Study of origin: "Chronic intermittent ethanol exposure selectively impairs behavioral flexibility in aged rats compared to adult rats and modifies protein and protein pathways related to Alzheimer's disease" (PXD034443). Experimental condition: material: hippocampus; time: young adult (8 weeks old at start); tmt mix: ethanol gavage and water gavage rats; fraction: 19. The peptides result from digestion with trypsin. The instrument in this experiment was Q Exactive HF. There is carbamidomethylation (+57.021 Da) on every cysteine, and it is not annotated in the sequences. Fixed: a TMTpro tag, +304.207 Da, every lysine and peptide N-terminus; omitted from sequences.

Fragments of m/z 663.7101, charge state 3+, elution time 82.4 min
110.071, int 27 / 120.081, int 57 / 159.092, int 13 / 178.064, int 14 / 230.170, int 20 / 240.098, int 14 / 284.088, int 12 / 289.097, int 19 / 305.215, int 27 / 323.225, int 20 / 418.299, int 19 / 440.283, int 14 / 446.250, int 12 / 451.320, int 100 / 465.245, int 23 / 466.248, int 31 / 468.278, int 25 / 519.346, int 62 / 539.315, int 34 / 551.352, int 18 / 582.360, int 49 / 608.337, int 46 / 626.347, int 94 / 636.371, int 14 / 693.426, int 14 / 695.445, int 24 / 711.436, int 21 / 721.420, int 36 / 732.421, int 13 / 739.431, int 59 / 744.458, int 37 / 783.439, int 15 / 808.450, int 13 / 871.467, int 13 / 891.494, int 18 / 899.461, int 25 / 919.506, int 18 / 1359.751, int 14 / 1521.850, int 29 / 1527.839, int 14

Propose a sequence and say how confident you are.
{"LTPQM(ox)FQQLMK": "99%"}

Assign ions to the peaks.
Imm-F 120.081
intact tag 305.215
b1 418.299
y1 451.320
b2 519.346
y2 582.360
y3 695.445
b4 744.458
b5 891.494

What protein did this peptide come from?
Eukaryotic translation initiation factor 4 gamma 1 (Eif4g1, D3ZU13), residues 774 to 784; number of other genes with the same peptide: 2.

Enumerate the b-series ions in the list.
b1, b2, b4 and b5.

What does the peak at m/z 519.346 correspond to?
m/z 519.346, ion b2, the first 2 residues (LT), charge 1+.